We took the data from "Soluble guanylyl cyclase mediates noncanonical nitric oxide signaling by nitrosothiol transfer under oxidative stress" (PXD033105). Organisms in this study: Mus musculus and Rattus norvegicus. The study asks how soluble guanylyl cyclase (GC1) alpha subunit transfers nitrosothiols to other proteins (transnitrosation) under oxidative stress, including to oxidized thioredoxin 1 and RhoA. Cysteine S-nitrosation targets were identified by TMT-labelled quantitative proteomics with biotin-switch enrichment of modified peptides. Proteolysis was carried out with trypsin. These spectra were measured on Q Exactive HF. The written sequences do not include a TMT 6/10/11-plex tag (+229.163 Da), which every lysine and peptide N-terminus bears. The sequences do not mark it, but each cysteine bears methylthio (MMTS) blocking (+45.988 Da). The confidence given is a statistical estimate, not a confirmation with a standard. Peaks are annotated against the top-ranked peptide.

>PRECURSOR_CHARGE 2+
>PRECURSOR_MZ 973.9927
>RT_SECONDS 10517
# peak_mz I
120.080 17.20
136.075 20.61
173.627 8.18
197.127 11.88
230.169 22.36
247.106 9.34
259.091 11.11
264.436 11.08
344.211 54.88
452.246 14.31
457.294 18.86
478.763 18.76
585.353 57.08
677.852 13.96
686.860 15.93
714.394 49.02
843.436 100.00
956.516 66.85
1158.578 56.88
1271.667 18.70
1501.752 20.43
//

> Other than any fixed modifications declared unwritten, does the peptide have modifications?
The answer is no.

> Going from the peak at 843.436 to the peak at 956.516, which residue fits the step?
The peaks are 113.080 apart, matching leucine or isoleucine (L/I) with residue mass 113.084.

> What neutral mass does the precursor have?
M = (m/z − 1.00728) × 2 = 1945.971 Da.

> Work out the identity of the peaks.
whole tag: 230.17
internal EE: 259.09
b1: 344.21
b2: 457.29
b3: 585.35
b4: 714.39
b5: 843.44
b6: 956.52
b8: 1158.58
b9: 1271.67
b11: 1501.75

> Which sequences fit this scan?
NLQEEISDLTEQLGE
Chance of being right: 90%
Competing matches: none

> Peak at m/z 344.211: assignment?
m/z: 344.211 | Ion: b1 | Description: the first residue (N), charge 1+

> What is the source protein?
Myosin-6 (Myh6, Q02566, Mus musculus), residues 1506 to 1520 (shared; other genes: 2).